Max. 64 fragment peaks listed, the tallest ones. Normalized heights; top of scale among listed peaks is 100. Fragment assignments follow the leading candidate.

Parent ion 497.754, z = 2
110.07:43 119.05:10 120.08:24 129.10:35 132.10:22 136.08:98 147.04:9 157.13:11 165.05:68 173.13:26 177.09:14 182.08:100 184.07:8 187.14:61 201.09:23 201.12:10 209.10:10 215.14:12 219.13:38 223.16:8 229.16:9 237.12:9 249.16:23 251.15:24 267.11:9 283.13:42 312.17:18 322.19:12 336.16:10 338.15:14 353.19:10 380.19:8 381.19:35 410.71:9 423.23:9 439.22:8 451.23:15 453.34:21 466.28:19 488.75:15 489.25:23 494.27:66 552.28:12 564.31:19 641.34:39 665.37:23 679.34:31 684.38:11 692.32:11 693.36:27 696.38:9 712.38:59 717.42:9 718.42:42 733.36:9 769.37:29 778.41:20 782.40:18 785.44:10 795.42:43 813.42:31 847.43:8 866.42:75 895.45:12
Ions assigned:
- y1, 182.08
- y2, 283.13
- b4, 381.19
- b5, 494.27
- b6, 641.34
- b7, 712.38
- b8, 813.42
- y3-H2O, 336.16
- y6-H2O, 733.36
- b6-H2O(2+), 312.17
- b8-H2O, 795.42
- a4, 353.19
- a5, 466.28
- a8, 785.44
- parent-H2O(2+), 488.75
- int(AH), 209.10
- int(HI-CO), 223.16
- int(HI), 251.15
- int(AHI), 322.19
- int(TAHI), 423.23
- H immonium, 110.07
- F immonium, 120.08
- Y immonium, 136.08
Peptide matches:
1. ATAHIFATY (prob. 0.99)
Elemental formula: C47H67N11O13
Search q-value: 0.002
From protein: Aquaporin-9 (AQP9, O43315)

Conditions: The sample was sourced from Homo sapiens. Sample conditions: material: primary tumor tissue (colon); clinical group: colorectal adenocarcinoma; extract: HLA class I peptides (W6/32 immunoprecipitation). No protease step here; the peptides were measured undigested. Instrument of acquisition: Orbitrap Ascend.